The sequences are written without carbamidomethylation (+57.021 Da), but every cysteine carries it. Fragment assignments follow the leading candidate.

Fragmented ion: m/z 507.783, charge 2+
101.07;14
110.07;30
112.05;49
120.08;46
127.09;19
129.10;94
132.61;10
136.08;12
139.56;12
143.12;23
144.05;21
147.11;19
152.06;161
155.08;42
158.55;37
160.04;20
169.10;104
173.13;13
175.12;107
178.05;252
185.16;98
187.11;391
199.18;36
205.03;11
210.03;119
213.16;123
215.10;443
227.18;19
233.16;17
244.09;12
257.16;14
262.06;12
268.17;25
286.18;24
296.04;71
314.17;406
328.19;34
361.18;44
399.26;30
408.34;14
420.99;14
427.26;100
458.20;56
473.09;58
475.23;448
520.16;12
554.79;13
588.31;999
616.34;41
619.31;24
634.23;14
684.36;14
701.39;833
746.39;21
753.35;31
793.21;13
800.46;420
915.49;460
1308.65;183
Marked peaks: y1 at 175.12, VL-CO internal at 185.16, a2 at 187.11, LI-CO internal at 199.18, VL internal at 213.16, b2 at 215.10, LI internal at 227.18, a3 at 286.18, b3 at 314.17, DVL internal at 328.19, y3 at 361.18, a4 at 399.26, b4 at 427.26, y4-NH3 at 458.20, y4 at 475.23, y5 at 588.31, y6-NH3 at 684.36, y6 at 701.39, y7 at 800.46, y8 at 915.49
Top candidate: VDVLINGER (confident)
Elemental formula: C43H75N13O15 | Matched intensity: 75% | Cleavages seen: 7 of 8 | Organism: Escherichia coli | Measured neutral mass: 1013.551 Da | Residues whose order the peaks leave open: G7-E8

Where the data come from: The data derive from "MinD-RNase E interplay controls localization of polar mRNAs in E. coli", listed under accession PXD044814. Sample organism: Escherichia coli. Sample conditions: strain: chi1488 (minicell-producing); material: minicells (cell poles); extract: anti-GFP pull-down of MS2-GFP-bound RNA, on-bead tryptic digest. Peptides were generated by digestion with trypsin. The mass spectrometer was Q Exactive Plus. Where isotope peaks gave a fragment's charge, it was converted to its singly charged m/z.